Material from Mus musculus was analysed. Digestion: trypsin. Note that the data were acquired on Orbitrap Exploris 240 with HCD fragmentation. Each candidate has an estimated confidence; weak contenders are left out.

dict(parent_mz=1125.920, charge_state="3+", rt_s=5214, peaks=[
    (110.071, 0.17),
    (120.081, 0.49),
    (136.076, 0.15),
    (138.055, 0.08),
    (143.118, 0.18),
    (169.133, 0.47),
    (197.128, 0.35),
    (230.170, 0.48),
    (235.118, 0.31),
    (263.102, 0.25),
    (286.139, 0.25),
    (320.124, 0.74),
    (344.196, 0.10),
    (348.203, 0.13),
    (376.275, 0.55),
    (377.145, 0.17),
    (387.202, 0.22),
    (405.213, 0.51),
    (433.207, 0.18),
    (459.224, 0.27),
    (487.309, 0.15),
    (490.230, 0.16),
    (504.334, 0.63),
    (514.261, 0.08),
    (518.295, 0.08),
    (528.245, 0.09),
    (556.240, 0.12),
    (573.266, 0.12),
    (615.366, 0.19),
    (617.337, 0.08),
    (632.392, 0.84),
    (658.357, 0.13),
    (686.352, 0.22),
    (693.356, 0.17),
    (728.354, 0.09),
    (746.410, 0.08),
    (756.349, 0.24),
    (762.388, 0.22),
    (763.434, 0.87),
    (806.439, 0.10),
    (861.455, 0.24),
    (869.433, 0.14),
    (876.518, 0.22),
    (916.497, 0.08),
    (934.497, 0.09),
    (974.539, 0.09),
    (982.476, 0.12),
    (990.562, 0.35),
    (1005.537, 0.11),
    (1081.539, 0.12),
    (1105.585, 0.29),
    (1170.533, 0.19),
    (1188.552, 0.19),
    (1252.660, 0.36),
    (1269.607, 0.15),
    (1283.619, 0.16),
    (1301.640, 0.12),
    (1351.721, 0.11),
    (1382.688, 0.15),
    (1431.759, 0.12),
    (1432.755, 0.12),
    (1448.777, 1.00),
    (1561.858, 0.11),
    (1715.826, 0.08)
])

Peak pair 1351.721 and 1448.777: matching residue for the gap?
The gap amounts to 97.056; the matching residue is proline (P) at residue mass 97.053.

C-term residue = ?
K, that is, lysine.

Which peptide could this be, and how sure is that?
FDGILGMGYPHISVNNVLPVFDNLMQQK(tmt)
Certainty: 0.99

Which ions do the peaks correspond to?
y10 = 1448.777 | y4 = 763.434 | y3 = 632.392 | b3 = 320.124 | y2 = 504.334 | y1 = 376.275 | a4 = 405.213 | immonium F = 120.081 | whole tag = 230.170 | internal PV-CO = 169.133 | y8 = 1252.660 | y6 = 990.562 | internal PV = 197.128 | internal PH = 235.118 | y7 = 1105.585 | internal PVFD = 459.224 | internal DGI = 286.139 | b2 = 263.102 | internal PVFDNL = 686.352 | y5 = 876.518 | b11-H2O = 1170.533 | b11 = 1188.552 | y3-NH3 = 615.366 | b4 = 433.207 | internal FDN = 377.145 | immonium H = 110.071 | b12-H2O = 1283.619 | internal FDNL = 490.230 | y2-NH3 = 487.309 | immonium Y = 136.076 | internal PHI = 348.203 | b12 = 1301.640 | internal PVFDN = 573.266 | y10-NH3 iso1 = 1432.755 | y10-NH3 = 1431.759 | y11 = 1561.858 | y9 = 1351.721 | internal PVF = 344.196 | b16 = 1715.826 | y4-NH3 = 746.410

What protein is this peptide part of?
Cathepsin D (Ctsd, P18242), residues 193 to 220; it is shared, with other genes numbering 1.

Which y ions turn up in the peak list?
y1, y2, y3, y4, y5, y6, y7, y8, y9, y10 and y11.

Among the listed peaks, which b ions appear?
b2, b3, b4, b11, b12 and b16.